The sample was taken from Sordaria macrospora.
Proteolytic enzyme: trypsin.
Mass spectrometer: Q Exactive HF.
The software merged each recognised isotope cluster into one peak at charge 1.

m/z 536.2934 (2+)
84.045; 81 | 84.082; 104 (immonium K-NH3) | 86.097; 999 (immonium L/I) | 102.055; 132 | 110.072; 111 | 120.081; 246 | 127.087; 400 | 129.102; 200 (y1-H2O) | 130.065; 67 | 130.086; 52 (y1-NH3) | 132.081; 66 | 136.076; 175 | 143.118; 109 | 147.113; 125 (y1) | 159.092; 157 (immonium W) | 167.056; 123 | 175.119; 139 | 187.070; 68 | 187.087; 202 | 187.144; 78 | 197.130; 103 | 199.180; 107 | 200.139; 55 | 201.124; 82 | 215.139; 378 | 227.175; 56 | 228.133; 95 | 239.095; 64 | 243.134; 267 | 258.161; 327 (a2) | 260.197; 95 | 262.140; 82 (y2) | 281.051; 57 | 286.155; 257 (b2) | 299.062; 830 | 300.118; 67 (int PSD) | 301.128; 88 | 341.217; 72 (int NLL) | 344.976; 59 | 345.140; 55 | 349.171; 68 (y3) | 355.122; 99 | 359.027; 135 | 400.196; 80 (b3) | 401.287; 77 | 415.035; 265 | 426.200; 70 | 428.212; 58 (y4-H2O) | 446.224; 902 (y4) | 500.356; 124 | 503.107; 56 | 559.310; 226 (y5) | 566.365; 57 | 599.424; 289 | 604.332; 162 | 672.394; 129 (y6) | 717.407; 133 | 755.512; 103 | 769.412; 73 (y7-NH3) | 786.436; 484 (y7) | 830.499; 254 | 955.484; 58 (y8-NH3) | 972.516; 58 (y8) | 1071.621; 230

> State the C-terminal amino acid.
Lysine, symbol K.

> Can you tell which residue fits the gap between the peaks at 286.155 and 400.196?
Subtraction gives 114.041, which matches the residue mass of asparagine (N) (114.043).

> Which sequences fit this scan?
VWNLLPSDK
Assignment confidence: 0.99
Could also be: none found

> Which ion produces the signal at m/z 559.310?
m/z 559.310: y5, the last 5 residues (LPSDK), charge 1+.